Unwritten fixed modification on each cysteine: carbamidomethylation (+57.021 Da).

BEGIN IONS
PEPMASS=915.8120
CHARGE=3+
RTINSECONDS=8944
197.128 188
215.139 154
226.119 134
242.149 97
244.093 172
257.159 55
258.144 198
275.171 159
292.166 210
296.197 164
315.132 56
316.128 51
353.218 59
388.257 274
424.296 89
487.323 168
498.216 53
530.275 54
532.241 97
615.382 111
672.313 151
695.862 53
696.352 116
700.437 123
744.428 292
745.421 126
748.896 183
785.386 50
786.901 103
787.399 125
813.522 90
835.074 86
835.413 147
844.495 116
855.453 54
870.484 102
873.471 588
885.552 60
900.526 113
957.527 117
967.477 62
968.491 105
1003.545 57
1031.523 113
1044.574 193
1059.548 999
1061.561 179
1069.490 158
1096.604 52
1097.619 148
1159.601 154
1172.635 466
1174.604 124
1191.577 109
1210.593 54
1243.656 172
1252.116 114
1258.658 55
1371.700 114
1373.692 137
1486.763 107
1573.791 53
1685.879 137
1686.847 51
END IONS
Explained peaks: {"275.171": "y(2)+", "388.257": "y(3)+", "487.323": "y(4)+", "615.382": "y(5)+", "744.428": "y(6)+", "873.471": "y(7)+", "1059.548": "y(8)+", "530.275": "y(8)++", "1172.635": "y(9)+", "1243.656": "y(10)+", "1371.700": "y(11)+", "1486.763": "y(12)+", "292.166": "b(2)+", "700.437": "b(6)+", "1031.523": "b(9)+", "1159.601": "b(10)+", "1258.658": "b(11)+", "1373.692": "b(12)+", "786.901": "b(14)++", "1685.879": "b(15)+", "257.159": "y(2)-H2O+", "258.144": "y(2)-NH3+", "855.453": "y(7)-H2O+", "1003.545": "a(9)+", "197.128": "PV internal", "215.139": "LT internal", "242.149": "LQ internal", "244.093": "DQ internal", "296.197": "PVV internal", "315.132": "DQA internal", "316.128": "WE internal", "787.399": "b(14)++ isotope"}
Sequence: YKPVVLTDDQVDQALWEEQVLQK with an M+1 precursor
Match confidence: 90%
Chemical formula: C124H194N30O40
Calculated monoisotopic mass: 2743.4069 Da
From protein: Mitochondrial import inner membrane translocase subunit Tim29 (TIMM29, Q9BSF4)
Position in protein: 217-239
Organism: Homo sapiens
Observed mass: 2744.414 Da (M+1 peak)
Order not fixed by the main ion series: Y1-K2, P3-L6, T7-D9, Q22-K23

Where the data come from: Material from Homo sapiens was analysed. The sample: material: cell lysate tryptic digest; method: 1D RP UHPLC-MS/MS, 240 min gradient. Protease used: trypsin. Dissociation method: HCD.